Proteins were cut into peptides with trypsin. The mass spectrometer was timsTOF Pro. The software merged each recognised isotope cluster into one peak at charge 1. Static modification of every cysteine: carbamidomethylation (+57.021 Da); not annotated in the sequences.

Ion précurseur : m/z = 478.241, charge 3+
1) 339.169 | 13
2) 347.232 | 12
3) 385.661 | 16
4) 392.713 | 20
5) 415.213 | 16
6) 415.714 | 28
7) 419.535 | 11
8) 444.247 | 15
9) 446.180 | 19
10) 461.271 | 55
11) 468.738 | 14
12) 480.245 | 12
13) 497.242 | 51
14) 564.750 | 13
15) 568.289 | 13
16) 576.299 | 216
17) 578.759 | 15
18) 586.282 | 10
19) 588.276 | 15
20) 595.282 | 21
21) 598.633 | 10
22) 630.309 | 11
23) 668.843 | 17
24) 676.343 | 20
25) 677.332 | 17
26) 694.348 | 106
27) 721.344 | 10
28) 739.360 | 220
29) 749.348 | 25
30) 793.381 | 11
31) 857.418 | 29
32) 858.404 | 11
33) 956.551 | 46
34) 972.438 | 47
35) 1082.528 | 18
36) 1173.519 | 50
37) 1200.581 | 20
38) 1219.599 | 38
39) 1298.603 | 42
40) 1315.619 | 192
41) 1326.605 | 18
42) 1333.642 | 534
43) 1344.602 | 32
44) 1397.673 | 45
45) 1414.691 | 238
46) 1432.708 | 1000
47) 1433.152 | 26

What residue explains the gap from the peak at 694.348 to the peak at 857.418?
The gap is 163.070, which matches tyrosine (Y), residue mass 163.063.

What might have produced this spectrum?
- VNHEK(+86.04)YDNSLK (0.90)

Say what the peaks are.
339.169 [b5-NH3++], 347.232 [y3], 444.247 [y4-NH3], 461.271 [y4], 468.738 [y7-NH3++], 576.299 [y5], 578.759 [b9-NH3++], 595.282 [int(NHEK(+86.04))], 676.343 [b5-H2O], 677.332 [b5-NH3], 694.348 [b5], 721.344 [y6-H2O], 739.360 [y6], 857.418 [b6], 972.438 [b7], 1082.528 [y8], 1173.519 [b9], 1219.599 [y9], 1315.619 [y10-H2O], 1333.642 [y10], 1432.708 [p]

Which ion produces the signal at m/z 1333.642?
The peak at m/z 1333.642 is y10: the last 10 residues (NHEKYDNSLK), charge 1+.

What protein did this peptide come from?
Glyceraldehyde-3-phosphate dehydrogenase (Gapdh, P16858), residues 133 to 143; number of other genes with the same peptide: 3.

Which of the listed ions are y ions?
y3, y4, y5, y6, y8, y9 and y10.